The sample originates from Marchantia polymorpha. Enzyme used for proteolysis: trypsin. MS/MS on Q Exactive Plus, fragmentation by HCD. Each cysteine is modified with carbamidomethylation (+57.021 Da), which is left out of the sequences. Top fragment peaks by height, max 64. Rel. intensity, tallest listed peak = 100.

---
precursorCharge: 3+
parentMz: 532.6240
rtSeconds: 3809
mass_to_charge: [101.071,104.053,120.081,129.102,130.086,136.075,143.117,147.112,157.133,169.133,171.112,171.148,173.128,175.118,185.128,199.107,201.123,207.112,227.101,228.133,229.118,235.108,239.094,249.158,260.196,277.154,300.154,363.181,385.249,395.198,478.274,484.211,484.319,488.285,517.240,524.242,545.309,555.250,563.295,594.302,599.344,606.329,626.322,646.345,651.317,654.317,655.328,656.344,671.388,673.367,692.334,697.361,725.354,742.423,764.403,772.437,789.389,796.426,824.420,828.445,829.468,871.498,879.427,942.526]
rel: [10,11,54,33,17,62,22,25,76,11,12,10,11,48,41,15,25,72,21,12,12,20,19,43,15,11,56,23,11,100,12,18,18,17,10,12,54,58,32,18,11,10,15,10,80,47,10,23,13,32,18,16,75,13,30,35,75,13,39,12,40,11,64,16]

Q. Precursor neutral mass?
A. With 1.00728 as the proton mass, (m/z − 1.00728) × 3 = 1594.850 Da.

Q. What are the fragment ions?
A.
147.112 y1+
260.196 y2+
488.285 y4+
545.309 y5+
673.367 y6+
772.437 y7+
871.498 y8+
484.211 b4+
555.250 b5+
654.317 b6+
725.354 b7+
363.181 b7++
824.420 b8+
129.102 y1-H2O+
130.086 y1-NH3+
656.344 y6-NH3+
594.302 b12-H2O++
626.322 a6+
697.361 a7+
796.426 a8+
101.071 imm(Q)
104.053 imm(M)

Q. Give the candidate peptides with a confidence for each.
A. RDPDAVAVVQGPMIK
Posterior probability: 0.99